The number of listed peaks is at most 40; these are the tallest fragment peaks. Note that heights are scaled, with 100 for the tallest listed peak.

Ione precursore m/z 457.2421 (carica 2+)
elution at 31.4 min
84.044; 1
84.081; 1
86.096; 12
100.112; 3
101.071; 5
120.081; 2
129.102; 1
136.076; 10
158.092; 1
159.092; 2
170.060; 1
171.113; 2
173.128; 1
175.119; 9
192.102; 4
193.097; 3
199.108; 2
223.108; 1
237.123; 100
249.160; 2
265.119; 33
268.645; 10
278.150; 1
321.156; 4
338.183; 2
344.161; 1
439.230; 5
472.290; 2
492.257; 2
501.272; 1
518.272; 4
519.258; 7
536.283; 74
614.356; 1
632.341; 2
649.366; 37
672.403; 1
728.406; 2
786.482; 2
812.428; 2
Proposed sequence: TYLPTYR - 99%
Elemental formula: C43H64N10O12
Theoretical neutral mass: 912.4705 Da
Backbone bonds with an ion: 6 of 6
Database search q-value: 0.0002
Protein match: Geranylgeranyl diphosphate reductase, chloroplastic (CHLP, Q9CA67)
Position in protein: 386-392
Taxon: Arabidopsis thaliana
Precursor neutral mass: 912.470 Da
Residues the ladder does not order: none
Ion assignments:
175.119 y1
338.183 y2
439.230 y3
536.283 y4
268.645 y4++
649.366 y5
812.428 y6
265.119 b2
158.092 y1-NH3
321.156 y2-NH3
518.272 y4-H2O
519.258 y4-NH3
632.341 y5-NH3
237.123 a2
171.113 internal-PT-CO
199.108 internal-PT
86.096 imm L/I
136.076 imm Y

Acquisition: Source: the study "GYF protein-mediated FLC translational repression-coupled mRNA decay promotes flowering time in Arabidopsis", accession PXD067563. The sample material stems from Arabidopsis thaliana. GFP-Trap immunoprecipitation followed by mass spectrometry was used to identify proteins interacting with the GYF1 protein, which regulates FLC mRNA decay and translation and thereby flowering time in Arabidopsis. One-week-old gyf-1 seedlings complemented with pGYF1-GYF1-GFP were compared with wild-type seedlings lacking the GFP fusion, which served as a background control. The sample: material: seedlings; time: 1 week old; genotype: wild type; treatment: GFP-Trap pull-down; extract: GFP-Trap immunoprecipitate, on-bead digest. The proteins were cleaved with trypsin. MS/MS on Orbitrap Eclipse, fragmentation by HCD.